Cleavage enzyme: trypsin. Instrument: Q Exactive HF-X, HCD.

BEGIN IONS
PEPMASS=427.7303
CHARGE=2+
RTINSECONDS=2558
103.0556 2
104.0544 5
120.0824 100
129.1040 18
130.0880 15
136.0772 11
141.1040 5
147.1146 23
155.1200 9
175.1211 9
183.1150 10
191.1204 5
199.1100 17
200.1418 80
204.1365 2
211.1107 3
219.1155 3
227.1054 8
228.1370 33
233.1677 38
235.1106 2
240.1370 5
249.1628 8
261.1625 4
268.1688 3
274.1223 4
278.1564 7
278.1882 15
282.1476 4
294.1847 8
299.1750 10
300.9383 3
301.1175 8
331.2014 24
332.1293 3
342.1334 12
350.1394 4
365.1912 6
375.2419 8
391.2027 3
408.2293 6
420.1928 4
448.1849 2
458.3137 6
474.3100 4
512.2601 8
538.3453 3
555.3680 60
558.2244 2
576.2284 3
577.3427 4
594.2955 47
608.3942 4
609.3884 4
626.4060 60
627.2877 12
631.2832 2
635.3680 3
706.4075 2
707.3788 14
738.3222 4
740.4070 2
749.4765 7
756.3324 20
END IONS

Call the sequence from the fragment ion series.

A neutral mass of 853.446 Da follows from the precursor at m/z 427.7303 with charge 2+.

y series, read from the C-terminus, beginning at water plus a proton (19.018):
y1 147.1146: +128.0968 = K
y2 294.1847: +147.0701 = F
y3 408.2293: +114.0446 = N
y? 594.2955: +186.0662 = a gap that may be W, or A + D, or E + G (this step gives no order)
y? 707.3788: +113.0833 = L/I
From the last y ion to the intact peptide (MH+): 147.07 = F

From these steps alone: FL[gap 186.0662]NFK. Leu and Ile weigh the same, so both are written L.

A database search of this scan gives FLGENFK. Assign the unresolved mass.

Gap 186.0662 -> GE (186.064)
Calculated mass 853.433 Da; observed 853.446 Da.

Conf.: confident, 99%
Matched peaks: 120.0824 -> immonium F, 594.2955 -> y5, 233.1677 -> a2, 147.1146 -> y1, 129.1040 -> y1-H2O, 130.0880 -> y1-NH3, 707.3788 -> y6, 301.1175 -> internal GEN, 294.1847 -> y2, 408.2293 -> y3, 261.1625 -> b2, 391.2027 -> y3-NH3, 448.1849 -> internal GENF